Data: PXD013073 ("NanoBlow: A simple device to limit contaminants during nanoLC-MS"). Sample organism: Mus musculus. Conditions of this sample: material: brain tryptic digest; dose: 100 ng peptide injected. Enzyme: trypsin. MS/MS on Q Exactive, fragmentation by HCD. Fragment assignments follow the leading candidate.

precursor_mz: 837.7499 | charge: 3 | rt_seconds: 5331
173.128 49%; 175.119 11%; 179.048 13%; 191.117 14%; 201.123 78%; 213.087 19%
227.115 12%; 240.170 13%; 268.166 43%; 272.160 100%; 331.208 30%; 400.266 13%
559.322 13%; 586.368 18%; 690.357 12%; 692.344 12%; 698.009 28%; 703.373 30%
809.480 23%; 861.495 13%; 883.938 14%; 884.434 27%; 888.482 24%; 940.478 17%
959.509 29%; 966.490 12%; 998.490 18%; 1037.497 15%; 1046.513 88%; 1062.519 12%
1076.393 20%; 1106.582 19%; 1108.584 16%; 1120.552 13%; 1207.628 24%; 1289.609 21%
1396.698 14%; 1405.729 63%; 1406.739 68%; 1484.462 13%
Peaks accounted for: {"175.119": "y1 +R", "400.266": "y3 +KP", "586.368": "y5 +SV", "861.495": "y7 +FQ", "1406.739": "y12", "883.938": "y16^2", "940.478": "y17^2 +L", "1046.513": "y19^2 +PD", "201.123": "b2 +SL", "272.160": "b3 +A", "1037.497": "y19-H2O^2", "173.128": "a2", "213.087": "int(PD)", "884.434": "y16^2 13C"}
Peptide: SLAFPDLSEGSSTEDLFQSVKPR picked at isotope +1
Posterior probability: 85%
Lower-ranked matches: something else - 15%
Chemical formula: C110H172N28O39; Matched intensity: 50%; Bond coverage: 10 of 22; Protein match: WASH complex subunit 2 (Washc2, Q6PGL7); Protein positions: 1162-1184; Protein's organism: Mus musculus; Observed mass: 2510.228 Da (M+1 peak); Order not fixed by the main ion series: S1-L2, P5-D6, S8-S11, S12-L16, F17-Q18, S19-V20, K21-P22